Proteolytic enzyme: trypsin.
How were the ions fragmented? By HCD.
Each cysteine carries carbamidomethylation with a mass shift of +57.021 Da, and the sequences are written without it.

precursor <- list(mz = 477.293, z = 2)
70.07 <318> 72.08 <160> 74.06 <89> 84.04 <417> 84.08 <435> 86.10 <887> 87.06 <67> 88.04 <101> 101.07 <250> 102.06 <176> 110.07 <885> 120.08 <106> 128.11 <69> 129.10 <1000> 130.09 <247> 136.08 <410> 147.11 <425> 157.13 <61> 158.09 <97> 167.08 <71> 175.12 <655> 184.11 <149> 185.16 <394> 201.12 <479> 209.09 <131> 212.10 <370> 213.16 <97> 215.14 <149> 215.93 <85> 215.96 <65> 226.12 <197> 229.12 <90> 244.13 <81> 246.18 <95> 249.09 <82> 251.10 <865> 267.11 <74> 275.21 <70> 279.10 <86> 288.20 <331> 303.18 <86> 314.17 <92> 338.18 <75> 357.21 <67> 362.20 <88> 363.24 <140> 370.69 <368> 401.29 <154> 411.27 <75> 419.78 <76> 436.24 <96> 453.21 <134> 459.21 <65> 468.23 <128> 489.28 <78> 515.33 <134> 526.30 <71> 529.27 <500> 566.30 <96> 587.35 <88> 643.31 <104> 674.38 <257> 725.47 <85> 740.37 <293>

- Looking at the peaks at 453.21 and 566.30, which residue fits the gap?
  Difference 113.09, in line with leucine or isoleucine (L/I) (residue mass 113.08).

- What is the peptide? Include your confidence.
  - DLSHILKK [0.98]

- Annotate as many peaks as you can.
  147.11 = y1; 275.21 = y2; 725.47 = y6; 363.24 = y6^2; 419.78 = y7^2; 229.12 = b2; 453.21 = b4; 566.30 = b5; 129.10 = y1-H2O; 130.09 = y1-NH3; 88.04 = a1; 201.12 = a2; 338.18 = internal-LSH; 84.08 = imm. K-NH3; 86.10 = imm. L/I; 110.07 = imm. H

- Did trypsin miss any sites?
  The chain stayed uncut after K7, which makes 1.

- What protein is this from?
  Syntaxin-binding protein 2 (Stxbp2, Q64324), residues 325 to 332.

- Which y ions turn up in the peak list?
  y1, y2, y6 and y7.

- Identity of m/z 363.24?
  Peak m/z 363.24 -> y6^2: the last 6 residues (SHILKK), charge 2+.